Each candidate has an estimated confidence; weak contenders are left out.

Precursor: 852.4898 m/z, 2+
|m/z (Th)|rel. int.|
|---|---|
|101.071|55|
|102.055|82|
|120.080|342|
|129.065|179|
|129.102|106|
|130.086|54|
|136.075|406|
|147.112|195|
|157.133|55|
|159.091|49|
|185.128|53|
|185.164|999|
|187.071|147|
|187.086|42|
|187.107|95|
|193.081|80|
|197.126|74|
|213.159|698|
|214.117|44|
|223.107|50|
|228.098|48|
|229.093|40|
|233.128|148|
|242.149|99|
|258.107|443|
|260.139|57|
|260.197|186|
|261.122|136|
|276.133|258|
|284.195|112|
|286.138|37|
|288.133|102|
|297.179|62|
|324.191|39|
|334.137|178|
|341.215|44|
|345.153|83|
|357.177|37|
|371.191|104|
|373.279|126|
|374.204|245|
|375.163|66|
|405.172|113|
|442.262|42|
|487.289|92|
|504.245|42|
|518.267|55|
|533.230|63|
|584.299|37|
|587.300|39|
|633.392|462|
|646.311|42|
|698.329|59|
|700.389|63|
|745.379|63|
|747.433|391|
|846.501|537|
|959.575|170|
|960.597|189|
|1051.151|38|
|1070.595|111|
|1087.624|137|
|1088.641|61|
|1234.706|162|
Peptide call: VLAGEFQIVNPYLLK
How sure: confident
PTMs: none
Formula: C82H130N18O21
Mass error: -0.4 ppm
Explained intensity: 82%
Bonds covered: 12 of 14
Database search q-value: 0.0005
Precursor neutral mass: 1702.965 Da
Residues whose order the peaks leave open: V1-L2, P11-Y12
Fragment ions:
  101.071 imm. Q
  102.055 imm. E
  120.080 imm. F
  129.065 internal AG
  129.102 y1-18
  130.086 y1-17
  136.075 imm. Y
  147.112 y1
  157.133 internal LA-28
  185.128 internal LA
  185.164 a2
  187.071 internal GE
  213.159 b2
  214.117 internal VN
  233.128 internal PY-28
  242.149 internal QI
  258.107 internal AGE
  260.197 y2
  261.122 internal PY
  276.133 internal FQ
  284.195 b3
  334.137 internal GEF
  341.215 b4
  371.191 internal LAGE
  373.279 y3
  374.204 internal PYL
  375.163 internal NPY
  405.172 internal EFQ
  487.289 internal PYLL
  633.392 y5
  745.379 b7
  747.433 y6
  846.501 y7
  959.575 y8
  1087.624 y9
  1234.706 y10

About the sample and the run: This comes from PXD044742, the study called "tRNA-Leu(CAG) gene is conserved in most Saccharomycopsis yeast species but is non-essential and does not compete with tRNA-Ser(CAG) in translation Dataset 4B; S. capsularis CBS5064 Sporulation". The sample under study is from Saccharomycopsis capsularis. Sample details: strain: CBS 5064; material: cells; treatment: sporulation conditions; medium: YM agar; time: 24 days at 25 °C. Proteins were proteolysed with trypsin. Measured on Q Exactive. Fragment peaks have been charge-reduced to 1+ wherever their charge could be determined.